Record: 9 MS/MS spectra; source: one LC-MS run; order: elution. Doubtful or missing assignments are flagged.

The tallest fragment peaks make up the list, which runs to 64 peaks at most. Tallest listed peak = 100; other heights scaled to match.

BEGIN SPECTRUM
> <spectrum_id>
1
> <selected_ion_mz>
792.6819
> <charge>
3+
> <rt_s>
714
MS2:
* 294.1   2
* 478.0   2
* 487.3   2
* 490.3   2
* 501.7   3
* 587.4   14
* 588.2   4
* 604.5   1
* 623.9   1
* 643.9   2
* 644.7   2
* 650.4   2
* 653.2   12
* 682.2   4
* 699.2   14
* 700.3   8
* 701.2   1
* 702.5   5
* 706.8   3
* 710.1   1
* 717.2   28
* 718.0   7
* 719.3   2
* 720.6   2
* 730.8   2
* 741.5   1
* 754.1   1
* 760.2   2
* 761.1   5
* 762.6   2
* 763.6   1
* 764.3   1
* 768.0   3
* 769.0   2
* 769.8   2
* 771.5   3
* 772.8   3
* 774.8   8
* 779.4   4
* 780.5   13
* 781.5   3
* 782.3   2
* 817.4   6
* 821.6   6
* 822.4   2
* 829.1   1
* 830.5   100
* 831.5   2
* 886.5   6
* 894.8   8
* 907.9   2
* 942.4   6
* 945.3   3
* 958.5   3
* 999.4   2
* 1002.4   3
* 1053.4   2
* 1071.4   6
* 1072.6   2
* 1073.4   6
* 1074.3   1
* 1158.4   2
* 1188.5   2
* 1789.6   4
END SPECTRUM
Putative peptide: NEENTEPGAESSENADDPNK[TMT6plex], 0.99
Modifications: a TMT 6/10/11-plex tag on K20 | Elemental formula: C91[13C]4H147N26[15N]O44 | Calculated monoisotopic mass: 2375.0200 Da | Precursor mass error: +1.6 ppm | Neutral mass: 2375.024 Da | Order not fixed by the main ion series: N1-N4, P7-A9, S12-E13, N14-A15, N19-K20
Annotated peaks:
490.3 y2
587.4 y3
294.1 y3(2+)
702.5 y4
817.4 y5
501.7 y7(2+)
653.2 y10(2+)
830.5 y14(2+)
894.8 y15(2+)
945.3 y16(2+)
487.3 b4
717.2 b6
942.4 b9
1071.4 b10
1158.4 b11
780.5 b15(2+)
1789.6 b17
699.2 b6-18
771.5 b15-18(2+)
1072.6 b10 13C

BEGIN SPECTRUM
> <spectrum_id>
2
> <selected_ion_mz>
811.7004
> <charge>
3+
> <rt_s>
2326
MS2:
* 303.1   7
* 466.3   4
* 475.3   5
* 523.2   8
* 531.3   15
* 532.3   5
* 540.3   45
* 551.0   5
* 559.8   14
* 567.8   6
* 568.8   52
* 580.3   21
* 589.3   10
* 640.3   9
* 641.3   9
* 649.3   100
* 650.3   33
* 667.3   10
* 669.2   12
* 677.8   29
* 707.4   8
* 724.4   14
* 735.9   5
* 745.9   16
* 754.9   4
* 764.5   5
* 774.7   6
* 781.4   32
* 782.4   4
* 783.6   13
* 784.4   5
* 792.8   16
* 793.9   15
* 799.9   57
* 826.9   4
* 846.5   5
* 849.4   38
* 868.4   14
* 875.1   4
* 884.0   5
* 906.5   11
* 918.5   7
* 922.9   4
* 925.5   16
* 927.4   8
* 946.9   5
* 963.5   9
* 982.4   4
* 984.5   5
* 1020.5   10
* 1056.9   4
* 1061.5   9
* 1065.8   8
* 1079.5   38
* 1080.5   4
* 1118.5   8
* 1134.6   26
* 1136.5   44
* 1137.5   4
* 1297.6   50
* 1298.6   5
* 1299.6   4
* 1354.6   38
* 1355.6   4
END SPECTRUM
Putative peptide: [TMT6plex]-NMGGPYGGGNYGPGGSGGSGGYGGR[Methyl], 0.85
Modifications: a TMT 6/10/11-plex tag on the N-terminus and methylation on R25 | Elemental formula: C99[13C]4H150N31[15N]O35S | Calculated monoisotopic mass: 2432.0767 Da | Precursor mass error: +1.1 ppm | Neutral mass: 2432.079 Da | Order not fixed by the main ion series: N1-M2, P5-Y6, G23-R25
Annotated peaks:
303.1 y3
466.3 y4
523.2 y5
580.3 y6
667.3 y7
724.4 y8
781.4 y9
868.4 y10
925.5 y11
982.4 y12
1079.5 y13
540.3 y13(2+)
1136.5 y14
568.8 y14(2+)
707.4 y16(2+)
735.9 y17(2+)
792.8 y19(2+)
922.9 y21(2+)
475.3 b2
589.3 b4
849.4 b6
906.5 b7
963.5 b8
1020.5 b9
1134.6 b10
1297.6 b11
1354.6 b12
677.8 b12(2+)
754.9 b14(2+)
783.6 b15(2+)
826.9 b16(2+)
884.0 b18(2+)
927.4 b19(2+)
984.5 b21(2+)
1065.8 b22(2+)
1061.5 y13-18
531.3 y13-18(2+)
1118.5 y14-18
559.8 y14-18(2+)
745.9 b14-18(2+)
846.5 b17-18(2+)
918.5 b19-18(2+)
946.9 b20-18(2+)
1056.9 b22-18(2+)
649.3 y7-18 or b11(2+)
782.4 y9 13C
1080.5 y13 13C
1137.5 y14 13C
1298.6 b11 13C
1355.6 b12 13C

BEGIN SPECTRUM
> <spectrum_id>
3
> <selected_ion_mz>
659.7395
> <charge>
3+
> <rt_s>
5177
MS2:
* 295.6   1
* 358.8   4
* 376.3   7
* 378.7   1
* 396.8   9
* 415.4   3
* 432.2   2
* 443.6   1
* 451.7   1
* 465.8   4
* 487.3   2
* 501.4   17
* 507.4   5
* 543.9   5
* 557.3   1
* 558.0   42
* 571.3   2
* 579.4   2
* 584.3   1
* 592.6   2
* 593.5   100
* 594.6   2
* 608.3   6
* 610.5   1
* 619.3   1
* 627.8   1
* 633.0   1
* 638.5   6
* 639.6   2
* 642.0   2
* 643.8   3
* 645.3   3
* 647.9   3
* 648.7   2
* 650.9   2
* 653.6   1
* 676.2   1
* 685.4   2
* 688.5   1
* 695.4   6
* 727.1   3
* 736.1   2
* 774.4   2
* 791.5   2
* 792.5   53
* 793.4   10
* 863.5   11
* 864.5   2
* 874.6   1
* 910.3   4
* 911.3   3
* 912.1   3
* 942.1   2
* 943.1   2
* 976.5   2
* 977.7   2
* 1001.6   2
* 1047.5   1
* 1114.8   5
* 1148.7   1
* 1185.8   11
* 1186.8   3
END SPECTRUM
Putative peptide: [TMT6plex]-K[TMT6plex]EITALAPSTMK[TMT6plex], 0.99
Modifications: a TMT 6/10/11-plex tag on the N-terminus, a TMT 6/10/11-plex tag on K1 and a TMT 6/10/11-plex tag on K12 | Elemental formula: C80[13C]12H160N17[15N]3O24S | Calculated monoisotopic mass: 1976.1949 Da | Precursor mass error: +0.9 ppm | Neutral mass: 1976.197 Da | Order not fixed by the main ion series: K1-E2
Annotated peaks:
376.3 y1
507.4 y2
608.3 y3
695.4 y4
792.5 y5
396.8 y5(2+)
863.5 y6
432.2 y6(2+)
976.5 y7
1148.7 y9
358.8 b2(2+)
415.4 b3(2+)
465.8 b4(2+)
501.4 b5(2+)
1114.8 b6
558.0 b6(2+)
1185.8 b7
593.5 b7(2+)
642.0 b8(2+)
685.4 b9(2+)
736.1 b10(2+)
727.1 b10-18(2+)
793.4 y5 13C
864.5 y6 13C
1186.8 b7 13C

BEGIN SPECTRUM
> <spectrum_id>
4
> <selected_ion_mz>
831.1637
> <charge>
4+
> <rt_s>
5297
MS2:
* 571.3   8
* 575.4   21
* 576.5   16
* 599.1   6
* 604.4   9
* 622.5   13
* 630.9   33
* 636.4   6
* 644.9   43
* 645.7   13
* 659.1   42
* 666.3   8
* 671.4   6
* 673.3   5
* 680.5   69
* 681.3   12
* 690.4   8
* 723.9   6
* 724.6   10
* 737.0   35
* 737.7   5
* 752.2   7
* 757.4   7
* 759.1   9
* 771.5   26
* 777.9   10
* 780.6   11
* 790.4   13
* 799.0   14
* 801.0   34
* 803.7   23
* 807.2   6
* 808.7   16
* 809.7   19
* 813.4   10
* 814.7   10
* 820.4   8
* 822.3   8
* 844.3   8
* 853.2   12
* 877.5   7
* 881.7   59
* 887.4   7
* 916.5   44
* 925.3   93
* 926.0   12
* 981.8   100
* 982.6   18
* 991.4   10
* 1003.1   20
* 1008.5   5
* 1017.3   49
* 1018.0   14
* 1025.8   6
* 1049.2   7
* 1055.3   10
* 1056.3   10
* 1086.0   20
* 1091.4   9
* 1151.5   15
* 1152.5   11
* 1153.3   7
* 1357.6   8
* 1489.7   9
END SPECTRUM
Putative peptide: [TMT6plex]-C[Carbamidomethyl]LTGESNC[Carbamidomethyl]HALSGSTAELREDLDQAK[TMT6plex] selected as M+1, 0.99
Modifications: a TMT 6/10/11-plex tag on the N-terminus, carbamidomethylation on C1, carbamidomethylation on C8 and a TMT 6/10/11-plex tag on K26 | Elemental formula: C130[13C]8H228N38[15N]2O50S2 | Calculated monoisotopic mass: 3319.6178 Da | Neutral mass: 3320.626 Da (M+1 peak) | Order not fixed by the main ion series: C1-T3, G4-E5, S14-E17, L18-D21, Q24-K26
Annotated peaks:
575.4 y3
690.4 y4
803.7 y5
659.1 y9(2+)
853.2 y13(2+)
881.7 y14(2+)
925.3 y15(2+)
981.8 y16(2+)
1017.3 y17(2+)
1086.0 y18(2+)
604.4 b3
790.4 b5
877.5 b6
991.4 b7
1151.5 b8
644.9 b9(2+)
680.5 b10(2+)
737.0 b11(2+)
780.6 b12(2+)
1003.1 b17(2+)
759.1 y11(2+) or b19(3+)
1152.5 b8 13C

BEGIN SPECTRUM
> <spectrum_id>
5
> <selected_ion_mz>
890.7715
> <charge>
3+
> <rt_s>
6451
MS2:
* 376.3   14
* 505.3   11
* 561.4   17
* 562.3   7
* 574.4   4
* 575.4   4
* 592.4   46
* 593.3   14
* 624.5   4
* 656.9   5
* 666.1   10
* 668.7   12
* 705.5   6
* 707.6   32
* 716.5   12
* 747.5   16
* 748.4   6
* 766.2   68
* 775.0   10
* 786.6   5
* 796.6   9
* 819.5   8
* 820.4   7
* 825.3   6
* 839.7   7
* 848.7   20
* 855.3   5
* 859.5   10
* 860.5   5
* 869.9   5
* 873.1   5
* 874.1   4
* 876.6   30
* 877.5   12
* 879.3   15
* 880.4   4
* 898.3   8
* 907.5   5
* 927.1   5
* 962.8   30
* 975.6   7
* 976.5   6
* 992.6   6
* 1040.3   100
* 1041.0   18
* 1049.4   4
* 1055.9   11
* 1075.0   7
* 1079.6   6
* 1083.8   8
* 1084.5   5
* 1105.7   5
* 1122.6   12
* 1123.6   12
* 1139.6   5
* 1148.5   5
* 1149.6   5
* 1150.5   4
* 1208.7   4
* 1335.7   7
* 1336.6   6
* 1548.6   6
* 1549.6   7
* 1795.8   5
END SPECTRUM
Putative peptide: [TMT6plex]-ENDEN[Deamidated]C[Carbamidomethyl]GPTTTVFVGNISEK[TMT6plex], 0.50; alternatively [TMT6plex]-EN[Deamidated]DENC[Carbamidomethyl]GPTTTVFVGNISEK[TMT6plex], 0.45
Neutral mass: 2669.293 Da
Annotated peaks (first sequence):
376.3 y1
505.3 y2
592.4 y3
705.5 y4
819.5 y5
876.6 y6
975.6 y7
1122.6 y8
1049.4 b7
1548.6 b12
775.0 b12(2+)
848.7 b13(2+)
898.3 b14(2+)
1040.3 b17(2+)
1083.8 b18(2+)
574.4 y3-18
859.5 y6-17
1105.7 y8-17
666.1 b10-18(2+)
716.5 b11-18(2+)
766.2 b12-18(2+)
593.3 y3 13C
860.5 y6-17 13C
877.5 y6 13C
1549.6 b12 13C

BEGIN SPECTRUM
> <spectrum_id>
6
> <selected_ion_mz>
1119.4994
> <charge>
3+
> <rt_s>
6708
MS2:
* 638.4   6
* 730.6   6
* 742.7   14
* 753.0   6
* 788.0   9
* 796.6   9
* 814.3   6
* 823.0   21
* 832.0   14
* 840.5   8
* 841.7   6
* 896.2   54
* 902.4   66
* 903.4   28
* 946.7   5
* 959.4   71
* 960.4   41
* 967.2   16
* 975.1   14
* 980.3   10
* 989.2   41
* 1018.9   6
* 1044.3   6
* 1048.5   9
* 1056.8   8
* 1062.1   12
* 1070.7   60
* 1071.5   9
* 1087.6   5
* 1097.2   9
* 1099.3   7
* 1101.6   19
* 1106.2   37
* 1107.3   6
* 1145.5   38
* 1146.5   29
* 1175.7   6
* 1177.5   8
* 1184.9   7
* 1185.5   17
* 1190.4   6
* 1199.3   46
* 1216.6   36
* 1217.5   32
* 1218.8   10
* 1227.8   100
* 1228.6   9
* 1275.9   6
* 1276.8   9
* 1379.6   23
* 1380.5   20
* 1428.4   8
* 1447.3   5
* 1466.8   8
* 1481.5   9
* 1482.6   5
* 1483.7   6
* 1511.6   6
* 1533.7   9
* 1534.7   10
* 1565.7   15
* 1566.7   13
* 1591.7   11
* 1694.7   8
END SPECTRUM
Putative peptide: [TMT6plex]-GLTC[Carbamidomethyl]ESC[Carbamidomethyl]HTTQSAQWYAWGPPNMQC[Carbamidomethyl]R selected as M+1, 0.95
Modifications: a TMT 6/10/11-plex tag on the N-terminus, carbamidomethylation on C4, carbamidomethylation on C7 and carbamidomethylation on C25 | Elemental formula: C139[13C]4H212N41[15N]O44S4 | Calculated monoisotopic mass: 3354.4630 Da | Neutral mass: 3355.476 Da (M+1 peak) | Order not fixed by the main ion series: G1-T3, C4-T9, T10-Q11, P20-M23, Q24-R26
Annotated peaks:
902.4 y7
959.4 y8
1145.5 y9
1216.6 y10
1379.6 y11
1565.7 y12
1428.4 y23(2+)
638.4 b9(2+)
753.0 b11(2+)
1591.7 b12
796.6 b12(2+)
832.0 b13(2+)
896.2 b14(2+)
989.2 b15(2+)
1070.7 b16(2+)
1106.2 b17(2+)
1199.3 b18(2+)
1227.8 b19(2+)
1447.3 b23(2+)
823.0 b13-18(2+)
1097.2 b17-18(2+)
903.4 y7 13C
960.4 y8 13C
1146.5 y9 13C
1217.5 y10 13C
1380.5 y11 13C
1566.7 y12 13C

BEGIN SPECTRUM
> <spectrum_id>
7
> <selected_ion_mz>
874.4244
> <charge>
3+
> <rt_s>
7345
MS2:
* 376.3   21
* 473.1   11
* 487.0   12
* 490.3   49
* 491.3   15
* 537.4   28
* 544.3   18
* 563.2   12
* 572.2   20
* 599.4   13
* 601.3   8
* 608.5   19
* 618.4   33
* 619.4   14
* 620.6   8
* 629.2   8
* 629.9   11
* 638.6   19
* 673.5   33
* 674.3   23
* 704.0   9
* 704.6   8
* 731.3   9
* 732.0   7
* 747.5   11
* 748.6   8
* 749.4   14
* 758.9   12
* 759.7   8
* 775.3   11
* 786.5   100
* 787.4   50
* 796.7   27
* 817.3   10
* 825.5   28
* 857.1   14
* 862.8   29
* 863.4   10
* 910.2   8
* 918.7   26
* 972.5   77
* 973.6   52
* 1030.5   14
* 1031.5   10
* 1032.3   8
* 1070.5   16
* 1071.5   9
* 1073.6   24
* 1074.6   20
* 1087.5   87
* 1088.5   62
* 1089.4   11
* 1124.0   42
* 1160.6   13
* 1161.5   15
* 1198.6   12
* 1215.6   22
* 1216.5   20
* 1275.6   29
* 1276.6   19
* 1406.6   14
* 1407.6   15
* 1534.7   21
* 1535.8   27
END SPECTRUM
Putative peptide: [TMT6plex]-DNLTLWTSDMQGD[Dehydrated]GEEQNK[TMT6plex], 0.70; alternatively [TMT6plex]-DNLTLWTSDMQGDGE[Dehydrated]EQNK[TMT6plex], 0.10
Neutral mass: 2620.251 Da
Annotated peaks (first sequence):
376.3 y1
490.3 y2
618.4 y3
747.5 y4
1030.5 y7
1087.5 y8
1215.6 y9
608.5 y9(2+)
731.3 y11(2+)
775.3 y12(2+)
825.5 y13(2+)
918.7 y14(2+)
572.2 b3
786.5 b5
972.5 b6
1073.6 b7
537.4 b7(2+)
1160.6 b8
1275.6 b9
638.6 b9(2+)
1406.6 b10
704.0 b10(2+)
1534.7 b11
796.7 b12(2+)
601.3 y3-17
1070.5 y8-17
1198.6 y9-17
599.4 y9-18(2+)
629.2 b9-18(2+)
758.9 b11-18(2+)
544.3 a3 or y8(2+)
673.5 b4 or y10(2+)
491.3 y2 13C
619.4 y3 13C
787.4 b5 13C
973.6 b6 13C
1031.5 y7 13C
1071.5 y8-17 13C
1074.6 b7 13C
1088.5 y8 13C
1216.5 y9 13C
1276.6 b9 13C
1407.6 b10 13C

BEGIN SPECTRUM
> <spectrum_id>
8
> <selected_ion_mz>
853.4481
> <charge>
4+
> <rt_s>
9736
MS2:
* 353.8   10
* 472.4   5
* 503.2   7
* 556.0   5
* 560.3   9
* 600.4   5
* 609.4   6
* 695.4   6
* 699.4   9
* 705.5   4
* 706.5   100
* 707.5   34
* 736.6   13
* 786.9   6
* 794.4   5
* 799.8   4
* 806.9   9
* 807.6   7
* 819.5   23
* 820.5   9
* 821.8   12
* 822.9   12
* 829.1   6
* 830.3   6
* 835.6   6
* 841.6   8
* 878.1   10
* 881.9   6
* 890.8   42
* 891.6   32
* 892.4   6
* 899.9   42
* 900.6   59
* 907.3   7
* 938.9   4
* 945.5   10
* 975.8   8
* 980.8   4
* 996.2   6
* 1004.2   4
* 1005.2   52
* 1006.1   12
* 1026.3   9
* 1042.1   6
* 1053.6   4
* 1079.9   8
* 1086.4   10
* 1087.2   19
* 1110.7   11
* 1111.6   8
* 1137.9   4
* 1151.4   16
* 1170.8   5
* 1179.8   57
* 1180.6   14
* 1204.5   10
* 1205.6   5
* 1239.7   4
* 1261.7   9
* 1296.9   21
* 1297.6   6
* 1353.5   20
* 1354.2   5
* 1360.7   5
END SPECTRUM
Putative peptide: [TMT6plex]-T[Dehydrated]TGIVM[Oxidation]DSGDGVTHTVPIYEGYALPHAILR, 0.25; alternatively [TMT6plex]-TT[Dehydrated]GIVM[Oxidation]DSGDGVTHTVPIYEGYALPHAILR, 0.25; alternatively [TMT6plex]-TTGIVM[Oxidation]D[Dehydrated]SGDGVTHTVPIYEGYALPHAILR, 0.25; alternatively [TMT6plex]-TTGIVM[Oxidation]DSGD[Dehydrated]GVTHTVPIYEGYALPHAILR, 0.10
Neutral mass: 3409.763 Da
Annotated peaks (first sequence):
472.4 y4
609.4 y5
706.5 y6
353.8 y6(2+)
819.5 y7
1053.6 y9
1110.7 y10
556.0 y10(2+)
1239.7 y11
907.3 y16(2+)
975.8 y17(2+)
1026.3 y18(2+)
736.6 y20(3+)
822.9 y23(3+)
945.5 b7
1204.5 b10
1261.7 b11
1360.7 b12
799.8 b14(2+)
899.9 b16(2+)
1005.2 b18(2+)
1151.4 b20(2+)
1179.8 b21(2+)
1296.9 b23(2+)
1353.5 b24(2+)
841.6 b15-18(2+)
890.8 y8 or b16-18(2+)
707.5 y6 13C
820.5 y7 13C
1111.6 y10 13C
1205.6 b10 13C

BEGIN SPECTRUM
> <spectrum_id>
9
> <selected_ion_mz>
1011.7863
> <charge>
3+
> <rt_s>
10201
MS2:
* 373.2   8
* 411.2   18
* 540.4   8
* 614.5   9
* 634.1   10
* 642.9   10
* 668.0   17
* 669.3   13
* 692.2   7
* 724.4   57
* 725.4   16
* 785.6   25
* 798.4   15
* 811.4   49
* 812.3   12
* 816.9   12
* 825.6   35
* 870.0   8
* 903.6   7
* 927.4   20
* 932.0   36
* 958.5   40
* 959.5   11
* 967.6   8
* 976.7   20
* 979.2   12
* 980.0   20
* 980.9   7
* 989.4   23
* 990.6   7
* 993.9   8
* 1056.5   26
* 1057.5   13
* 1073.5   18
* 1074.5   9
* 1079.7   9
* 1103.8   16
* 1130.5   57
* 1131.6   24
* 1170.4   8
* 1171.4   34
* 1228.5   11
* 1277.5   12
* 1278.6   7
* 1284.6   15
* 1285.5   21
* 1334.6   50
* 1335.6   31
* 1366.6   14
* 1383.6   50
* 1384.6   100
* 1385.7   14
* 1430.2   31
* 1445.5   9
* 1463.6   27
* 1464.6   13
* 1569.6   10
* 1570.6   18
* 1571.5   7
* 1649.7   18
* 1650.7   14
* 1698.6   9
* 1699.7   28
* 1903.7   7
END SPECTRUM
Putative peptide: [TMT6plex]-FYEEEEN[Deamidated]GGVWEGFGDFSPTDVHR, 0.95
Modifications: a TMT 6/10/11-plex tag on the N-terminus and deamidation on N7 | Elemental formula: C134[13C]4H186N31[15N]O46 | Calculated monoisotopic mass: 3032.3304 Da | Precursor mass error: +2.2 ppm | Neutral mass: 3032.337 Da | Order not fixed by the main ion series: F1-Y2, P19-D21, V22-H23
Annotated peaks:
411.2 y3
724.4 y6
811.4 y7
958.5 y8
1073.5 y9
1130.5 y10
1277.5 y11
1334.6 y12
668.0 y12(2+)
1463.6 y13
1649.7 y14
825.6 y14(2+)
903.6 y16(2+)
932.0 y17(2+)
989.4 y18(2+)
540.4 b2
669.3 b3
798.4 b4
927.4 b5
1056.5 b6
1171.4 b7
1228.5 b8
1285.5 b9
1384.6 b10
1570.6 b11
1699.7 b12
1903.7 b14
1430.2 b23(2+)
1366.6 b10-18
870.0 b13-18(2+)
725.4 y6 13C
812.3 y7 13C
959.5 y8 13C
1057.5 b6 13C
1074.5 y9 13C
1131.6 y10 13C
1278.6 y11 13C
1335.6 y12 13C
1385.7 b10 13C
1464.6 y13 13C
1571.5 b11 13C
1650.7 y14 13C

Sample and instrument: Species: Homo sapiens. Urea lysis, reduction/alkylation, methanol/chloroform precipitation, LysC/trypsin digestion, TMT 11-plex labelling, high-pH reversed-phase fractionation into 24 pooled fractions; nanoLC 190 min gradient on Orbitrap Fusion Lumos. Recorded for this sample: run type: fraction series; strain: Jurkat; material: cells; health: T-cell acute lymphoblastic leukemia cell line; time: 4 hours; tmt channels: vehicle (DMSO) x3, ALV1 1 µM, ALV2 1 µM; fraction: 3. Digestion enzyme: trypsin. Instrument and fragmentation method: Orbitrap Fusion Lumos, CID. Fragment tolerance: 0.5 m/z.